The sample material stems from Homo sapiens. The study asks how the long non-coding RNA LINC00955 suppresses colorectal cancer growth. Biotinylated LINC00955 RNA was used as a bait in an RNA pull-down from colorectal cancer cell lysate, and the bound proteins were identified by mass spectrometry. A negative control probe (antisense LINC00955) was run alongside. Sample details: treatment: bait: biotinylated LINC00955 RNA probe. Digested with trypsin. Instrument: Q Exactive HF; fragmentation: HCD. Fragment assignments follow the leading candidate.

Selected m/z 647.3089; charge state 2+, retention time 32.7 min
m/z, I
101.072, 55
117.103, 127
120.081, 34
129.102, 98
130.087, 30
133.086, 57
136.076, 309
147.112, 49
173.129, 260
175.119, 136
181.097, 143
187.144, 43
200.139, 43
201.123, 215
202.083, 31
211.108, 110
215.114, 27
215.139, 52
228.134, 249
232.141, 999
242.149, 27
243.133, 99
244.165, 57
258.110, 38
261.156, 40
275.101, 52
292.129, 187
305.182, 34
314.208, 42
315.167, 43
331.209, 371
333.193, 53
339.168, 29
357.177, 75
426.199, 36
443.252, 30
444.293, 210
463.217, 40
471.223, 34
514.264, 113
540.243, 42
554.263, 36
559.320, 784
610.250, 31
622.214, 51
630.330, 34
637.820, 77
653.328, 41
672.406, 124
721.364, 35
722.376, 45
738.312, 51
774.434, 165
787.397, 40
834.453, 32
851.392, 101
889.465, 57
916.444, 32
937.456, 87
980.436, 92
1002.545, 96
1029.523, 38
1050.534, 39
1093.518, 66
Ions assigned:
- 101.07: Imm-Q
- 175.12: y1
- 200.14: a2
- 211.11: b2-NH3
- 215.11: y2-NH3
- 228.13: b2
- 232.14: y2
- 258.11: internal QE
- 331.21: y3
- 339.17: b3-H2O
- 357.18: b3
- 444.29: y4
- 471.22: b4
- 559.32: y5
- 622.21: b5
- 672.41: y6
Best candidate: VQENC(+47.98)IDLVGR (90%)
Formula: C51H88N16O21S; Monoisotopic mass: 1292.6031 Da; Bonds covered: 9 of 10; From protein: Splicing factor 3B subunit 1 (SF3B1, O75533); Residues: 1031-1041; Organism: Homo sapiens; Observed mass: 1292.603 Da; Order not fixed by the main ion series: V1-Q2